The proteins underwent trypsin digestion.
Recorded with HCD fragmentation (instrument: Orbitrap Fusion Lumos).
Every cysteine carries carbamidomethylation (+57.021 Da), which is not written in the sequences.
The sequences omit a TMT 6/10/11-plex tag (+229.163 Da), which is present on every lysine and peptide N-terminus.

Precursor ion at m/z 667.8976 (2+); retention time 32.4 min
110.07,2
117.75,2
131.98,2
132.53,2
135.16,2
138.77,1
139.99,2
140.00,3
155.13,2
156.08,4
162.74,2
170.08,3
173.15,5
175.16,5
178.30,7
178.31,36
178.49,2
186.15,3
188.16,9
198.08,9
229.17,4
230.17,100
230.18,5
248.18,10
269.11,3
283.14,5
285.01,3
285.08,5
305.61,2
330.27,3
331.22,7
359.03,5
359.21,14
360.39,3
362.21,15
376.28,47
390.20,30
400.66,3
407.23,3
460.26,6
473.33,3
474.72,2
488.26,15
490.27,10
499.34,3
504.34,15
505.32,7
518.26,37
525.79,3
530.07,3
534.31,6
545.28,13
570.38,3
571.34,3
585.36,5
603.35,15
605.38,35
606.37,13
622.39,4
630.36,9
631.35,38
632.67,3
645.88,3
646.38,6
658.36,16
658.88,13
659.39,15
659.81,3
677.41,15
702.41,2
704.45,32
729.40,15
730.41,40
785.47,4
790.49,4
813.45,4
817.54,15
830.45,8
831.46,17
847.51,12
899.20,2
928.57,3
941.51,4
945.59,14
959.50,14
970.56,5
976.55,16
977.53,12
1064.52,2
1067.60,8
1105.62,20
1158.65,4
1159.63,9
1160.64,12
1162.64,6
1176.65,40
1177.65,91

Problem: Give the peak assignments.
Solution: 376.28 -> y1 +K, 504.34 -> y2 +Q, 605.38 -> y3 +T, 704.45 -> y4 +V, 817.54 -> y5 +I, 945.59 -> y6 +Q, 390.20 -> b1 +C, 518.26 -> b2 +Q, 631.35 -> b3 +I, 730.41 -> b4 +V, 831.46 -> b5 +T, 928.57 -> y6-NH3, 813.45 -> b5-H2O, 941.51 -> b6-H2O, 362.21 -> a1, 490.27 -> a2, 603.35 -> a3, 659.39 -> parent-NH3 2+, 230.17 -> cleaved tag

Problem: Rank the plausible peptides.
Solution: CQIVTQK (very strong, 99%)
Likely also present: EEGLATEK, charge 2, m/z 667.88; its peaks: 488.26 -> b2, 505.32 -> y2, 545.28 -> b3, 606.37 -> y3, 658.36 -> b4, 677.41 -> y4, 729.40 -> b5, 790.49 -> y5, 830.45 -> b6, 847.51 -> y6, 976.55 -> y7